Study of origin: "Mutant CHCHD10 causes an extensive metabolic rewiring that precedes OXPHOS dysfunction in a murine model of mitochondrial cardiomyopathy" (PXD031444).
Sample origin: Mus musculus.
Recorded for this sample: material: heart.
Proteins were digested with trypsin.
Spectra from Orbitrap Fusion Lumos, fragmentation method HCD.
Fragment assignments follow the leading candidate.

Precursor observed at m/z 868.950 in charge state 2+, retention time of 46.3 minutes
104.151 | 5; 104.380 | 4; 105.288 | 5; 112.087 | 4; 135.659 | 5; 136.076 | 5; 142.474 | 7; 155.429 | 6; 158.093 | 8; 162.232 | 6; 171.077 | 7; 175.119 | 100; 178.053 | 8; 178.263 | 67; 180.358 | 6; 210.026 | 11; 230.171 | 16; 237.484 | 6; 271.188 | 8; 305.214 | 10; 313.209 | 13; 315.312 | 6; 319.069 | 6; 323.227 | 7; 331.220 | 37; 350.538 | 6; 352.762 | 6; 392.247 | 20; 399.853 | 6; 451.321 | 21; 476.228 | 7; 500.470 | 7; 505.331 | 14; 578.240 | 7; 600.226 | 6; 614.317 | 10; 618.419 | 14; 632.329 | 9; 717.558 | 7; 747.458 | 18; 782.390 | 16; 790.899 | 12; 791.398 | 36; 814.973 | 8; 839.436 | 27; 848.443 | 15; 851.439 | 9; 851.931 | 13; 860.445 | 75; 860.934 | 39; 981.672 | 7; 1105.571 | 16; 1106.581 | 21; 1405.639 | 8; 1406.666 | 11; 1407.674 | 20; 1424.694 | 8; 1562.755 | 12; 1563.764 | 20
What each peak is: y1+ +R (175.119) | y2+ +R (331.220) | y4+ +WD (632.329) | b1+ +[TMTpro]-S (392.247) | b2+ +L (505.331) | b3+ +I (618.419) | b4+ +E (747.458) | b8+ (1105.571) | b10+ +WD (1406.666) | y1-NH3+ (158.093) | y2-H2O+ (313.209) | y4-H2O+ (614.317) | Imm-R-NH3 (112.087) | whole tag (305.214) | b8+ M+1 (1106.581)
Assignment: [TMTpro]-SLIEEGGDWDRR
Probability: 0.99
Explained intensity: 34%; Taxon: Mus musculus; Observed mass: 1735.885 Da; Order not fixed by the main ion series: E5-D8, W9-D10